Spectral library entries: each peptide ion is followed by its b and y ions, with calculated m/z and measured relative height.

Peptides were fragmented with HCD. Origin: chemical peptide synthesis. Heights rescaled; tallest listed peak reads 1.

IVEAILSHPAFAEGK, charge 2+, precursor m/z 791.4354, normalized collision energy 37
MZ:719.372 abundance:1.00 label:y7
MZ:213.160 abundance:0.65 label:b2
MZ:342.202 abundance:0.47 label:b3
MZ:413.239 abundance:0.47 label:b4
MZ:204.134 abundance:0.35 label:y2
MZ:943.463 abundance:0.23 label:y9
MZ:1056.547 abundance:0.23 label:y10
MZ:551.282 abundance:0.20 label:y5
MZ:404.214 abundance:0.17 label:y4
MZ:333.177 abundance:0.13 label:y3
MZ:856.431 abundance:0.13 label:y8
MZ:147.113 abundance:0.11 label:y1
MZ:1369.711 abundance:0.10 label:y13
MZ:622.320 abundance:0.09 label:y6
MZ:526.324 abundance:0.08 label:b5
MZ:1169.631 abundance:0.07 label:y11
MZ:1240.668 abundance:0.06 label:y12
MZ:428.719 abundance:0.03 label:y8 2+
MZ:625.351 abundance:0.03 label:b12 2+
MZ:472.235 abundance:0.02 label:y9 2+
MZ:528.777 abundance:0.02 label:y10 2+
MZ:585.319 abundance:0.02 label:y11 2+
MZ:620.838 abundance:0.02 label:y12 2+
MZ:639.408 abundance:0.02 label:b6
MZ:1031.588 abundance:0.02 label:b10

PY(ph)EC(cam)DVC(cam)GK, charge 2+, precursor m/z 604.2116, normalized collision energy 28
MZ:745.190 abundance:1.00 label:b5
MZ:364.165 abundance:0.86 label:y3
MZ:1110.363 abundance:0.68 label:y8
MZ:204.134 abundance:0.67 label:y2
MZ:341.090 abundance:0.62 label:b2
MZ:867.333 abundance:0.62 label:y7
MZ:463.233 abundance:0.52 label:y4
MZ:844.258 abundance:0.41 label:b6
MZ:147.113 abundance:0.36 label:y1
MZ:470.132 abundance:0.33 label:b3
MZ:738.291 abundance:0.12 label:y6
MZ:630.163 abundance:0.11 label:b4
MZ:578.260 abundance:0.08 label:y5
MZ:1004.289 abundance:0.08 label:b7

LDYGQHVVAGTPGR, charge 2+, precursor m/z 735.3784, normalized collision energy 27
MZ:621.323 abundance:1.00 label:y12 2+
MZ:657.368 abundance:0.55 label:y7
MZ:229.118 abundance:0.51 label:b2
MZ:813.389 abundance:0.34 label:b7
MZ:893.495 abundance:0.32 label:y9
MZ:558.299 abundance:0.28 label:y6
MZ:756.436 abundance:0.27 label:y8
MZ:714.321 abundance:0.24 label:b6
MZ:912.457 abundance:0.22 label:b8
MZ:329.193 abundance:0.19 label:y3
MZ:487.262 abundance:0.18 label:y5
MZ:983.495 abundance:0.15 label:b9
MZ:447.251 abundance:0.14 label:y9 2+
MZ:539.791 abundance:0.11 label:y11 2+
MZ:1141.564 abundance:0.11 label:b11
MZ:678.836 abundance:0.09 label:y13 2+
MZ:430.241 abundance:0.06 label:y4
MZ:1078.575 abundance:0.06 label:y11
MZ:175.119 abundance:0.05 label:y1
MZ:577.262 abundance:0.05 label:b5
MZ:449.203 abundance:0.04 label:b4

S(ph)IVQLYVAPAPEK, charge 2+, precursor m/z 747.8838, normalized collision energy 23
MZ:874.467 abundance:1.00 label:y8
MZ:612.335 abundance:0.81 label:y6
MZ:541.298 abundance:0.62 label:y5
MZ:1115.609 abundance:0.61 label:y10
MZ:987.551 abundance:0.54 label:y9
MZ:711.404 abundance:0.48 label:y7
MZ:380.158 abundance:0.38 label:b3
MZ:373.208 abundance:0.31 label:y3
MZ:607.843 abundance:0.25 label:y11 2+
MZ:621.301 abundance:0.24 label:b5
MZ:508.217 abundance:0.21 label:b4
MZ:558.308 abundance:0.15 label:y10 2+
MZ:281.090 abundance:0.12 label:b2
MZ:1214.678 abundance:0.11 label:y11
MZ:883.432 abundance:0.10 label:b7
MZ:784.364 abundance:0.08 label:b6
MZ:954.470 abundance:0.05 label:b8
MZ:1122.559 abundance:0.05 label:b10
MZ:444.245 abundance:0.03 label:y4
MZ:147.113 abundance:0.02 label:y1

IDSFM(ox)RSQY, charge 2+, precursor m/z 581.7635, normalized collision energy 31
MZ:229.118 abundance:1.00 label:b2
MZ:934.409 abundance:0.82 label:y7
MZ:1049.436 abundance:0.72 label:y8
MZ:182.081 abundance:0.58 label:y1
MZ:700.308 abundance:0.42 label:y5
MZ:553.273 abundance:0.23 label:y4
MZ:847.377 abundance:0.21 label:y6
MZ:316.150 abundance:0.19 label:b3
MZ:853.387 abundance:0.15 label:b7
MZ:981.446 abundance:0.08 label:b8
MZ:427.197 abundance:0.07 label:b7 2+
MZ:766.355 abundance:0.06 label:b6
MZ:424.192 abundance:0.05 label:y6 2+
MZ:491.227 abundance:0.05 label:b8 2+
MZ:310.140 abundance:0.04 label:y2
MZ:467.708 abundance:0.04 label:y7 2+
MZ:383.681 abundance:0.02 label:b6 2+
MZ:463.219 abundance:0.01 label:b4

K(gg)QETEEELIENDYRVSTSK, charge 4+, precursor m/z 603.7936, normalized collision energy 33
MZ:599.789 abundance:1.00 label:y10 2+
MZ:656.331 abundance:1.00 label:y11 2+
MZ:712.873 abundance:0.40 label:y12 2+
MZ:988.422 abundance:0.34 label:b7
MZ:535.267 abundance:0.28 label:y9 2+
MZ:730.337 abundance:0.23 label:b5
MZ:859.379 abundance:0.23 label:b6
MZ:777.394 abundance:0.22 label:y13 2+
MZ:1198.570 abundance:0.18 label:y10
MZ:420.732 abundance:0.17 label:y7 2+
MZ:147.113 abundance:0.16 label:y1
MZ:840.457 abundance:0.16 label:y7
MZ:1069.527 abundance:0.16 label:y9
MZ:500.246 abundance:0.12 label:b3
MZ:601.294 abundance:0.12 label:b4
MZ:1101.506 abundance:0.12 label:b8
MZ:234.145 abundance:0.10 label:y2
MZ:371.204 abundance:0.09 label:b2
MZ:841.915 abundance:0.07 label:y14 2+
MZ:955.484 abundance:0.07 label:y8
MZ:422.225 abundance:0.05 label:y4
MZ:261.150 abundance:0.04 label:y5 2+
MZ:335.193 abundance:0.04 label:y3
MZ:357.181 abundance:0.04 label:y9 3+
MZ:1311.654 abundance:0.04 label:y11
MZ:494.715 abundance:0.03 label:b7 2+
MZ:521.293 abundance:0.03 label:y5

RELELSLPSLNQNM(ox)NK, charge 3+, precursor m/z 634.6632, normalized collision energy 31
MZ:841.478 abundance:1.00 label:b7
MZ:531.256 abundance:0.80 label:y9 2+
MZ:728.394 abundance:0.79 label:b6
MZ:1061.504 abundance:0.47 label:y9
MZ:764.336 abundance:0.33 label:y6
MZ:964.452 abundance:0.22 label:y8
MZ:528.278 abundance:0.21 label:b4
MZ:522.234 abundance:0.16 label:y4
MZ:641.362 abundance:0.16 label:b5
MZ:877.420 abundance:0.14 label:y7
MZ:1025.563 abundance:0.10 label:b9
MZ:650.293 abundance:0.09 label:y5
MZ:408.191 abundance:0.07 label:y3
MZ:364.701 abundance:0.06 label:b6 2+
MZ:261.156 abundance:0.05 label:y2
MZ:147.113 abundance:0.04 label:y1
MZ:399.235 abundance:0.04 label:b3
MZ:1138.647 abundance:0.03 label:b10
MZ:587.798 abundance:0.02 label:y10 2+
MZ:382.671 abundance:0.01 label:y6 2+
MZ:439.213 abundance:0.01 label:y7 2+

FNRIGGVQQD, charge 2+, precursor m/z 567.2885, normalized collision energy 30
MZ:872.458 abundance:1.00 label:y8
MZ:744.415 abundance:0.96 label:b7
MZ:262.103 abundance:0.39 label:y2
MZ:436.733 abundance:0.25 label:y8 2+
MZ:418.220 abundance:0.24 label:b3
MZ:645.347 abundance:0.20 label:b6
MZ:531.304 abundance:0.19 label:b4
MZ:588.325 abundance:0.15 label:b5
MZ:500.770 abundance:0.13 label:b9 2+
MZ:390.162 abundance:0.09 label:y3
MZ:134.045 abundance:0.07 label:y1
MZ:372.711 abundance:0.07 label:b7 2+
MZ:986.501 abundance:0.04 label:y9
MZ:603.273 abundance:0.03 label:y6

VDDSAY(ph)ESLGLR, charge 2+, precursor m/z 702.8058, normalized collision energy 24
MZ:917.413 abundance:1.00 label:y7
MZ:988.450 abundance:0.63 label:y8
MZ:595.758 abundance:0.53 label:y10 2+
MZ:345.224 abundance:0.50 label:y3
MZ:1075.482 abundance:0.49 label:y9
MZ:674.383 abundance:0.45 label:y6
MZ:1190.509 abundance:0.41 label:y10
MZ:330.130 abundance:0.39 label:b3
MZ:215.103 abundance:0.29 label:b2
MZ:175.119 abundance:0.28 label:y1
MZ:545.341 abundance:0.27 label:y5
MZ:538.245 abundance:0.26 label:y9 2+
MZ:653.272 abundance:0.22 label:y11 2+
MZ:1305.536 abundance:0.20 label:y11
MZ:417.162 abundance:0.19 label:b4
MZ:488.199 abundance:0.17 label:b5
MZ:458.309 abundance:0.15 label:y4
MZ:494.729 abundance:0.12 label:y8 2+
MZ:731.228 abundance:0.12 label:b6
MZ:288.203 abundance:0.08 label:y2
MZ:860.271 abundance:0.07 label:b7
MZ:1060.387 abundance:0.05 label:b9
MZ:1230.493 abundance:0.05 label:b11
MZ:947.303 abundance:0.04 label:b8
MZ:1117.409 abundance:0.04 label:b10

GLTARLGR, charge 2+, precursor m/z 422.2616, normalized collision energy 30
MZ:171.113 abundance:1.00 label:b2
MZ:175.119 abundance:0.62 label:y1
MZ:345.224 abundance:0.60 label:y3
MZ:669.404 abundance:0.45 label:b7
MZ:337.209 abundance:0.38 label:y6 2+
MZ:272.160 abundance:0.33 label:b3
MZ:499.299 abundance:0.33 label:b5
MZ:612.383 abundance:0.31 label:b6
MZ:673.410 abundance:0.29 label:y6
MZ:232.140 abundance:0.24 label:y2
MZ:286.685 abundance:0.19 label:y5 2+
MZ:393.751 abundance:0.17 label:y7 2+
MZ:572.363 abundance:0.12 label:y5

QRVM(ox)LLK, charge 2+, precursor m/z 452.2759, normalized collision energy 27
MZ:644.355 abundance:1.00 label:b5
MZ:757.439 abundance:0.82 label:b6
MZ:147.113 abundance:0.79 label:y1
MZ:322.681 abundance:0.32 label:b5 2+
MZ:531.271 abundance:0.31 label:b4
MZ:260.197 abundance:0.27 label:y2
MZ:266.139 abundance:0.20 label:b4 2+
MZ:619.385 abundance:0.05 label:y5
MZ:285.167 abundance:0.04 label:b2
MZ:373.281 abundance:0.04 label:y3
MZ:379.223 abundance:0.02 label:b6 2+